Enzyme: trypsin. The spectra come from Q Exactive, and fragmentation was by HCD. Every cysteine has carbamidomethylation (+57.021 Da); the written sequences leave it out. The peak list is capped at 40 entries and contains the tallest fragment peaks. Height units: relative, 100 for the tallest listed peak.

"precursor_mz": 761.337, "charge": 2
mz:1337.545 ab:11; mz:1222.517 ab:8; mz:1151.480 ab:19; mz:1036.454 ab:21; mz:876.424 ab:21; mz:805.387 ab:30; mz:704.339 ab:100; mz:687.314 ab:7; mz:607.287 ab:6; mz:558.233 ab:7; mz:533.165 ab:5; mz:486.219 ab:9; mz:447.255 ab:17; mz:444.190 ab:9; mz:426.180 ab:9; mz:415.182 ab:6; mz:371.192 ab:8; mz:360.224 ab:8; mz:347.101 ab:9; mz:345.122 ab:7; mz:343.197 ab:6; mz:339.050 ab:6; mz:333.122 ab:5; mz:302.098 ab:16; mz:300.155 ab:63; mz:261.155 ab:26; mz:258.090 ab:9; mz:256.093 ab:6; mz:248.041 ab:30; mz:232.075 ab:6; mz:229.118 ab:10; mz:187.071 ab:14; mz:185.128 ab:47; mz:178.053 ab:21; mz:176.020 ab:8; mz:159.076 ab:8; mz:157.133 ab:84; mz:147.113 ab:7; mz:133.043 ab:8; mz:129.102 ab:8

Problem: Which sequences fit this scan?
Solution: ALDADCATPCSVNK
Confidence in the match: confident

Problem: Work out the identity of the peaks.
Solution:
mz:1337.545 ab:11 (y(12)+); mz:1222.517 ab:8 (y(11)+); mz:1151.480 ab:19 (y(10)+); mz:1036.454 ab:21 (y(9)+); mz:876.424 ab:21 (y(8)+); mz:805.387 ab:30 (y(7)+); mz:704.339 ab:100 (y(6)+); mz:687.314 ab:7 (y(6)-NH3+); mz:607.287 ab:6 (y(5)+); mz:558.233 ab:7 (int. PCSVN); mz:533.165 ab:5 (?); mz:486.219 ab:9 (b(5)+); mz:447.255 ab:17 (y(4)+); mz:444.190 ab:9 (int. PCSV); mz:426.180 ab:9 (?); mz:415.182 ab:6 (int. LDAD); mz:371.192 ab:8 (b(4)+); mz:360.224 ab:8 (y(3)+); mz:347.101 ab:9 (int. ADC); mz:345.122 ab:7 (int. PCS); mz:343.197 ab:6 (y(3)-NH3+); mz:339.050 ab:6 (?); mz:333.122 ab:5 (int. CAT); mz:302.098 ab:16 (int. DAD); mz:300.155 ab:63 (b(3)+); mz:261.155 ab:26 (y(2)+); mz:258.090 ab:9 (int. PC); mz:256.093 ab:6 (?); mz:248.041 ab:30 (?); mz:232.075 ab:6 (int. CA); mz:229.118 ab:10 (int. LD); mz:187.071 ab:14 (int. DA); mz:185.128 ab:47 (b(2)+); mz:178.053 ab:21 (?); mz:176.020 ab:8 (?); mz:159.076 ab:8 (int. DA-CO); mz:157.133 ab:84 (a(2)+); mz:147.113 ab:7 (y(1)+); mz:133.043 ab:8 (immonium C(cam)); mz:129.102 ab:8 (y(1)-H2O+)

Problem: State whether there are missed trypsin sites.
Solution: Missed cleavages: none.

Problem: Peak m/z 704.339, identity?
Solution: At m/z 704.339: y(6)+, corresponding to the last 6 residues (PCSVNK), charge 1+.

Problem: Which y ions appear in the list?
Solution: y1, y2, y3, y4, y5, y6, y7, y8, y9, y10, y11 and y12.

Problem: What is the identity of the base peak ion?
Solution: mz=704.339; ion=y(6)+; description=the last 6 residues (PCSVNK), charge 1+